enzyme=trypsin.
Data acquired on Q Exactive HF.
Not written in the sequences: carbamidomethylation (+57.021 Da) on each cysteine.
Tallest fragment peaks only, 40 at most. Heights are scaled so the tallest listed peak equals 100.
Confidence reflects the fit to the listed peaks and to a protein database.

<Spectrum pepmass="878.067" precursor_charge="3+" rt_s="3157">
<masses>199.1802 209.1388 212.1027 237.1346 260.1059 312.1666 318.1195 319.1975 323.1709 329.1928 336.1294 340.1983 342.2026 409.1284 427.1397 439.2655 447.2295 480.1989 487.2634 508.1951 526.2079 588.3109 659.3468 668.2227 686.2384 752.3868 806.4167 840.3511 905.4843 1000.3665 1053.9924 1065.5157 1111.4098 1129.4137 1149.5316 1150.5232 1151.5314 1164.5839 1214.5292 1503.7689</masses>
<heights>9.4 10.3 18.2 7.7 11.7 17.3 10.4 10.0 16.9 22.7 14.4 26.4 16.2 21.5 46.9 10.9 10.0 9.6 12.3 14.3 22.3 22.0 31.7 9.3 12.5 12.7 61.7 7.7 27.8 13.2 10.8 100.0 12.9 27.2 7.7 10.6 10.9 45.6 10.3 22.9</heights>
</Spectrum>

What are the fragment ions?
329.19 is y3 +PGR, 487.26 is y5 +SA, 588.31 is y6 +T, 659.35 is y7 +A, 806.42 is y8 +F, 905.48 is y9 +V, 1065.52 is y10 +C, 1164.58 is y11 +V, 1503.77 is y14 +PNK, 752.39 is y14++, 1053.99 is y19++, 427.14 is b3 +ECH, 526.21 is b4 +V, 686.24 is b5 +C, 1129.41 is b9, 312.17 is y3-NH3, 409.13 is b3-H2O, 508.20 is b4-H2O, 668.22 is b5-H2O, 1111.41 is b9-H2O, 209.14 is internal HV-CO, 212.10 is internal PN, 237.13 is internal HV, 260.11 is internal VC, 340.20 is internal PNK, 439.27 is internal PNKV

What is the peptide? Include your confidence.
ECHVCWGAEPNKVCVFATSAPGR
Estimated probability: 99%

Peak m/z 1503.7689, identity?
What appears at m/z 1503.7689 is y14, namely the last 14 residues (PNKVCVFATSAPGR), charge 1+.